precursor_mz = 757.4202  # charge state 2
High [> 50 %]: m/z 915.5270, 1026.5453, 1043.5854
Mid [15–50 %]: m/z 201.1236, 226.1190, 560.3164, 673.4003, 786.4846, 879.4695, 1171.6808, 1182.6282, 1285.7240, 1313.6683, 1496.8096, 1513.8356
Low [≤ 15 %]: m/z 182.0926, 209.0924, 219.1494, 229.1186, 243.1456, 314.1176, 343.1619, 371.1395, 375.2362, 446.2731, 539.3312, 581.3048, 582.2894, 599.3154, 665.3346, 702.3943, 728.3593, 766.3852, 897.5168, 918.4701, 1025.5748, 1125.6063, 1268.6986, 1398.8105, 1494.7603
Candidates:
1. DLNKQELINASIR - 99%
Mods: none; Molecular formula: C64H112N20O22; Calculated mass: 1512.8260 Da; Explained intensity: 67%; Protein match: Acetyl-CoA carboxylase (ACC1, Q00955); Residues: 1247-1259; Neutral mass: 1512.826 Da; Specificity: one end was not made by the enzyme; Order not shown by the fragments: S11-R13
What each peak is: 201.1236: a2, 229.1186: b2, 243.1456: internal NK, 343.1619: b3, 375.2362: y3, 446.2731: y4, 560.3164: y5, 581.3048: b5-H2O, 582.2894: b5-NH3, 599.3154: b5, 673.4003: y6, 728.3593: b6, 786.4846: y7, 897.5168: y8-H2O, 915.5270: y8, 1025.5748: y9-H2O, 1043.5854: y9, 1171.6808: y10, 1268.6986: y11-NH3, 1285.7240: y11, 1398.8105: y12, 1513.8356: p

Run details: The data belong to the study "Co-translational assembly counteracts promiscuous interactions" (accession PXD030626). The material is from Saccharomyces cerevisiae. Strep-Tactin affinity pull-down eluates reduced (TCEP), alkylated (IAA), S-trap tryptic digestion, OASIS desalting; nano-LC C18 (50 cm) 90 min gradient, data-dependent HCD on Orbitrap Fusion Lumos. Sample conditions: material: affinity pull-down eluate. Protease for the digest: trypsin. Instrument | Orbitrap Fusion Lumos. Fragment peaks have been charge-reduced to 1+ wherever their charge could be determined.